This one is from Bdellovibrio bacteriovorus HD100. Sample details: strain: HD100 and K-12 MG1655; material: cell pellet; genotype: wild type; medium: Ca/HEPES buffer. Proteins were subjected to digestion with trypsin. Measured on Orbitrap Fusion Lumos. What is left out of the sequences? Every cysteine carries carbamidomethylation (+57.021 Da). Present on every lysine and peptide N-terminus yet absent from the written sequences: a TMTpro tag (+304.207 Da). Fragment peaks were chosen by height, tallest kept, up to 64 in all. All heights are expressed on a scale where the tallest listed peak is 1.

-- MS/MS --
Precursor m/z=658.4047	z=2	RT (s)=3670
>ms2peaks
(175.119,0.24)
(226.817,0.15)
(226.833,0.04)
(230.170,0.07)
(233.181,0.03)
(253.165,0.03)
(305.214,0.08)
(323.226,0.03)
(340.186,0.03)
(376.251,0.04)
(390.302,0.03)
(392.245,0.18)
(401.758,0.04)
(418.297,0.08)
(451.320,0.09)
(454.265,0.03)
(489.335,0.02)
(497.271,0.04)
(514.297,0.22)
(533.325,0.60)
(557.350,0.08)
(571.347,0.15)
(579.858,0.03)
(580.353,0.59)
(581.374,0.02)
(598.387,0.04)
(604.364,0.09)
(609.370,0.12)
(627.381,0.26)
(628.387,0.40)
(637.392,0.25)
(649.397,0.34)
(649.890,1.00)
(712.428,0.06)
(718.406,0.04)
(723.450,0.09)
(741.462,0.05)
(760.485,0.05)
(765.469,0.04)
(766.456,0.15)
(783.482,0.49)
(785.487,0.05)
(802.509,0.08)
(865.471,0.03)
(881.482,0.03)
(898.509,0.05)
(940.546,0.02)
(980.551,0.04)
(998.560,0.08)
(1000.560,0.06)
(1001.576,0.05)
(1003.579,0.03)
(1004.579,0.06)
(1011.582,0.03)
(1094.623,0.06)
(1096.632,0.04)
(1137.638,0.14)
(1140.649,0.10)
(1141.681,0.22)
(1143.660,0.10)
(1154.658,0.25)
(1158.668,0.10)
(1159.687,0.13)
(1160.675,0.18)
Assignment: IDLRPLER
Est. probability: 80%
What each peak is: 175.119 [y1+], 305.214 [whole tag], 340.186 [internal PLE], 390.302 [a1+], 392.245 [y6++], 401.758 [b4++], 418.297 [b1+], 497.271 [y4-NH3+], 514.297 [y4+], 533.325 [b2+], 571.347 [b7++], 649.397 [precursor-H2O++], 649.890 [precursor-NH3++], 765.469 [y6-H2O+], 766.456 [y6-NH3+], 783.482 [y6+], 785.487 [b4-NH3+], 802.509 [b4+], 881.482 [y7-NH3+], 898.509 [y7+], 1141.681 [b7+]